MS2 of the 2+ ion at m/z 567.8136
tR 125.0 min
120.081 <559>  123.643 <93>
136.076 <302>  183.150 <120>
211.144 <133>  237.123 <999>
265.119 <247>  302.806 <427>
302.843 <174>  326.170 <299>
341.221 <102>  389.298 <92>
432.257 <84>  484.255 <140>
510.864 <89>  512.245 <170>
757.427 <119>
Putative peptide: TYIPIDWVK (confidence 90%)
Mods: none
Formula: C56H83N11O14
Calculated monoisotopic mass: 1133.6121 Da
Bond coverage: 3 of 8
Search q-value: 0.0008
Protein: Outer membrane protein (PMI0044, B4F2Y0)
Observed mass: 1133.613 Da
Order not shown by the fragments: T1-Y2, P4-D6, W7-K9
Explained peaks: 136.076 imm Y | 183.150 internal IP-CO | 211.144 internal IP | 237.123 a2 | 265.119 b2 | 326.170 internal PID | 432.257 y3 | 757.427 y6

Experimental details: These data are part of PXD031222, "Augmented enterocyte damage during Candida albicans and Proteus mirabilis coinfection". Species listed for the study: Candida albicans and Proteus mirabilis HI4320. Conditions of this sample: strain: HI4320; medium: KBM cell culture medium; treatment: none (unconditioned medium); time: 5 h. The digest was prepared with trypsin. Acquisition was done on Q Exactive HF.